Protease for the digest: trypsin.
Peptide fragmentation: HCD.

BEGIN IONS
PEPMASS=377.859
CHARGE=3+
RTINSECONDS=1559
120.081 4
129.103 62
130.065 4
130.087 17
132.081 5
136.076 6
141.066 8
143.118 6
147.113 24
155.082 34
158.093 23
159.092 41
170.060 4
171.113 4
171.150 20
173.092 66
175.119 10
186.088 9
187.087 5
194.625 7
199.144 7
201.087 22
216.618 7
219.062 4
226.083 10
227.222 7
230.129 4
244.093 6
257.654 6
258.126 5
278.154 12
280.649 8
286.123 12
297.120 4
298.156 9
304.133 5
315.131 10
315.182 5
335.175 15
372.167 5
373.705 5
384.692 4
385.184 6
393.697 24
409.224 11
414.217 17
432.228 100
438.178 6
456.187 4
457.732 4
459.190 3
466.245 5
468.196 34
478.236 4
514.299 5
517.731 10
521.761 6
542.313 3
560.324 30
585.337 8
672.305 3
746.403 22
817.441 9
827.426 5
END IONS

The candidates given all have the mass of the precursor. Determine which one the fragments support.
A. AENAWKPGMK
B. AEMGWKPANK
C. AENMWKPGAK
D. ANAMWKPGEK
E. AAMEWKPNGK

AENAWKPGMK, option A.

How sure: 99%
Fragment ions: 129.103 (y1-H2O+), 130.087 (y1-NH3+), 147.113 (y1+), 155.082 (internal PG), 158.093 (internal NA-CO), 159.092 (imm W), 173.092 (a2+), 186.088 (internal NA), 201.087 (b2+), 216.618 (y4++), 226.083 (internal EN-H2O), 230.129 (internal AW-CO), 244.093 (internal EN), 258.126 (internal AW), 278.154 (y2+), 286.123 (internal PGM), 297.120 (b3-H2O+), 315.131 (b3+), 315.182 (internal WK), 335.175 (y3+), 372.167 (internal NAW), 373.705 (y6++), 409.224 (y7++), 414.217 (y4-H2O+), 432.228 (y4+), 457.732 (y8-NH3++), 466.245 (y8++), 521.761 (y9-H2O++), 560.324 (y5+), 746.403 (y6+), 817.441 (y7+)